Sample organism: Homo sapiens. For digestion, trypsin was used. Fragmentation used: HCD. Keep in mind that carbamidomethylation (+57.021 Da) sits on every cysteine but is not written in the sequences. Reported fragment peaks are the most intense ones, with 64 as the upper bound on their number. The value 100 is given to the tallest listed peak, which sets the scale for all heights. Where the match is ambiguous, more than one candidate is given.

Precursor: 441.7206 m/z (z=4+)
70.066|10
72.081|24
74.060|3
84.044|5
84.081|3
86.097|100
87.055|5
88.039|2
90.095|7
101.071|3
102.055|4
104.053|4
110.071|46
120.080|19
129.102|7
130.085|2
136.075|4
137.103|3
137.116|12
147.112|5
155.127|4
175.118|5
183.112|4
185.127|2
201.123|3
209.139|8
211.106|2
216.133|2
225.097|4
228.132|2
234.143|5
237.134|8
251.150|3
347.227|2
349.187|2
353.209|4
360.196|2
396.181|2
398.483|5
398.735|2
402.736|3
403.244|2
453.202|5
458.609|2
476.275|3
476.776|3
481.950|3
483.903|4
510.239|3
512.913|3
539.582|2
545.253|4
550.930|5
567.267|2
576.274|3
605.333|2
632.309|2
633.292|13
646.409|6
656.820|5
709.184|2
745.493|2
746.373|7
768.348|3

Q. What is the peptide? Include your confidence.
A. LNSHMNALHLGSQ[Deamidated]ANR
Est. probability: 0.85
Lower-ranked matches: LNSHMNALHLGSQAN[Deamidated]R 0.15

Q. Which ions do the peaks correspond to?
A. immonium L/I 86.10, immonium N 87.06, immonium M 104.05, immonium H 110.07, y1 175.12, AL internal 185.13, b2-17 211.11, SH internal 225.10, b2 228.13, LH internal 251.15, y3 360.20, y13^3 483.90, y14^3 512.91, y15^3 550.93, y5 576.27, y6 633.29, y12^2 656.82, y7 746.37, b7 768.35

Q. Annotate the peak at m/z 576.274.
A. Peak at m/z 576.274, assigned y5: the last 5 residues (SQANR), charge 1+.

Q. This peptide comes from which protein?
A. Glucose-6-phosphate 1-dehydrogenase (G6PD, P11413), residues 121 to 136.